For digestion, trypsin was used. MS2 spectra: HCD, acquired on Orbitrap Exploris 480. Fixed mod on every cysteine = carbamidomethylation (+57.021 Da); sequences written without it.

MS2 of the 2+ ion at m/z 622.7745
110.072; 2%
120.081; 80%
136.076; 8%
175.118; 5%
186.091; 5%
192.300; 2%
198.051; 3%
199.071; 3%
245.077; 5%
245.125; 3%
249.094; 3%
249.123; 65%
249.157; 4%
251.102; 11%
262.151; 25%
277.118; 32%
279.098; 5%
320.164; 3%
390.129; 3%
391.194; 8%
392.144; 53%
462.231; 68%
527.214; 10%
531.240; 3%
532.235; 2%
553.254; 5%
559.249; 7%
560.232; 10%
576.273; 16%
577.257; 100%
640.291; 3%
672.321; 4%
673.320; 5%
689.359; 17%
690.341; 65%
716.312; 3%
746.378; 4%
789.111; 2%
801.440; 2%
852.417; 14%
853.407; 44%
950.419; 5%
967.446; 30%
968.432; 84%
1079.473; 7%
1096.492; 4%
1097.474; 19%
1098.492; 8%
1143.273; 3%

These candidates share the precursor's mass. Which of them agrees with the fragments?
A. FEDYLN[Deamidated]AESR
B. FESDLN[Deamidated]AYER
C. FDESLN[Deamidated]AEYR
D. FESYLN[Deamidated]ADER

A

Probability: 0.99
Peak identities: imm. F (120.081), imm. Y (136.076), y1 (175.118), ED internal (245.077), y2-NH3 (245.125), a2 (249.123), DY-CO internal (251.102), y2 (262.151), b2 (277.118), DY internal (279.098), y3 (391.194), b3 (392.144), y4 (462.231), y5-H2O (559.249), y5-NH3 (560.232), y5 (577.257), y6-NH3 (673.320), y6 (690.341), y7 (853.407), y8-H2O (950.419), y8 (968.432), y9-H2O (1079.473), y9 (1097.474)